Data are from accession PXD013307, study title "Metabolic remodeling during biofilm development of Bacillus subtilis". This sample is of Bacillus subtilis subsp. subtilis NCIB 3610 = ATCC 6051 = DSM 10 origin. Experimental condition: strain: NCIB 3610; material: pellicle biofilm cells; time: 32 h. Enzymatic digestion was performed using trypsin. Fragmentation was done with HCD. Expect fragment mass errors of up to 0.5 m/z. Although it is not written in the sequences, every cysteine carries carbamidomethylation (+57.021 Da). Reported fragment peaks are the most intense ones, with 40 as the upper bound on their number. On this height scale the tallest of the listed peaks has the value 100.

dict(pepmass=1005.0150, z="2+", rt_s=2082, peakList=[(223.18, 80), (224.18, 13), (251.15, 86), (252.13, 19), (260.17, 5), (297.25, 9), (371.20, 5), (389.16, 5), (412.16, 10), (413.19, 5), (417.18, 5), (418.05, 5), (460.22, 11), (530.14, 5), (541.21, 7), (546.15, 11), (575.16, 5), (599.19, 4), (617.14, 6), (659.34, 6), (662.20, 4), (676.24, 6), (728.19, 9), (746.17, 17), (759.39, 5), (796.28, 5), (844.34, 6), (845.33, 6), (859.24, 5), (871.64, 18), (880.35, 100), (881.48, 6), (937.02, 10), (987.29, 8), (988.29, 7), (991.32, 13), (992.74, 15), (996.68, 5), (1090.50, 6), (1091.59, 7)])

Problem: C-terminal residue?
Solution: The residue is arginine (R).

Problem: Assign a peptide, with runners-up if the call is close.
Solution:
#1 HLPAQDEQVFNAIKNER (99%)

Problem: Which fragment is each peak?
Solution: 223.18 [a2], 251.15 [b2], 460.22 [b8^2+], 530.14 [b5-17], 546.15 [y4], 659.34 [y5], 662.20 [b6], 844.34 [y7], 880.35 [y15^2+], 991.32 [y8], 1090.50 [y9]

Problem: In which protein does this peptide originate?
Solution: Serine hydroxymethyltransferase (glyA, P39148), residues 3 to 19.

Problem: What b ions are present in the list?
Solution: b2, b6 and b8.

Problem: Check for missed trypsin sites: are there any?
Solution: 1: after K14.